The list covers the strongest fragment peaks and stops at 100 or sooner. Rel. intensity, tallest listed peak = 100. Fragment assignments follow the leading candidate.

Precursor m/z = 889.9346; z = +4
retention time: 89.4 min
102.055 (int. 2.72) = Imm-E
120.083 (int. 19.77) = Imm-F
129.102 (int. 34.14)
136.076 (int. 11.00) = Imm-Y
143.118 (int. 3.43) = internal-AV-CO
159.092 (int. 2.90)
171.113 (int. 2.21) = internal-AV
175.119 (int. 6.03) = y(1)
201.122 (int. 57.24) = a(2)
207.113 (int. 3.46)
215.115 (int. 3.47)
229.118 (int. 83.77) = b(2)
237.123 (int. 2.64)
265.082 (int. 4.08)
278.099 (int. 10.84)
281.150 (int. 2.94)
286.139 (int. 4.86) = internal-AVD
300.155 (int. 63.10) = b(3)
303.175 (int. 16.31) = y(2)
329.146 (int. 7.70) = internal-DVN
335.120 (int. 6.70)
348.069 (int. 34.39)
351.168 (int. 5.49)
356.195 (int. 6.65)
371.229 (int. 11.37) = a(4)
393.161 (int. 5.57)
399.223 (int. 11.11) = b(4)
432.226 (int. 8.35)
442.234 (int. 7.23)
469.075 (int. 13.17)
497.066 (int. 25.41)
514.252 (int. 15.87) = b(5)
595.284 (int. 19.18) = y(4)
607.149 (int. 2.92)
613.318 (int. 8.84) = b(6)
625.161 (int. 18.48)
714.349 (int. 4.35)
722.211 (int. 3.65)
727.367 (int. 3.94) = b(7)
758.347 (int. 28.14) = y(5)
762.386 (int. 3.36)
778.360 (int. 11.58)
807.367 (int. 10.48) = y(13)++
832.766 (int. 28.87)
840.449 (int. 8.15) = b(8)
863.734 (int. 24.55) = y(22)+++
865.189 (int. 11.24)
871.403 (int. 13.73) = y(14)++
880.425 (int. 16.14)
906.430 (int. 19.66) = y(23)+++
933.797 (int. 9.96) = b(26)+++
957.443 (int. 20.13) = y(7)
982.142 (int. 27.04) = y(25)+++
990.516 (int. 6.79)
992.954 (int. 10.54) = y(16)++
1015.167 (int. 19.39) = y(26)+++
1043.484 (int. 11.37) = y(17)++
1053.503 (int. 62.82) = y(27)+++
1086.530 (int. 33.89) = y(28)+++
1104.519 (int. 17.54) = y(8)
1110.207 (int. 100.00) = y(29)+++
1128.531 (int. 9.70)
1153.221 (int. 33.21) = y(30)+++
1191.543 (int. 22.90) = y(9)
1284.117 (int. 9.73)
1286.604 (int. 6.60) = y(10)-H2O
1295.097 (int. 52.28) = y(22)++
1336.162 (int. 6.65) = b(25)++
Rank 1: VEAVDVNLKPASTFTNEKGETISFAQYYEQR plus a sodium ion in place of a proton (+21.982 Da), site not determined [90%]

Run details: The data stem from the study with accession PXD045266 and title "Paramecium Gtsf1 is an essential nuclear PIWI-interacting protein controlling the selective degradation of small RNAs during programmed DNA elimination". Material from Paramecium triaurelia was analysed. Experimental condition: strain: 51; material: whole cells; time: about 1.5 h before onset of autogamy; extract: anti-FLAG immunoprecipitation. Peptides were produced with trypsin as the protease. Mass spectrometer used: LTQ Orbitrap Elite.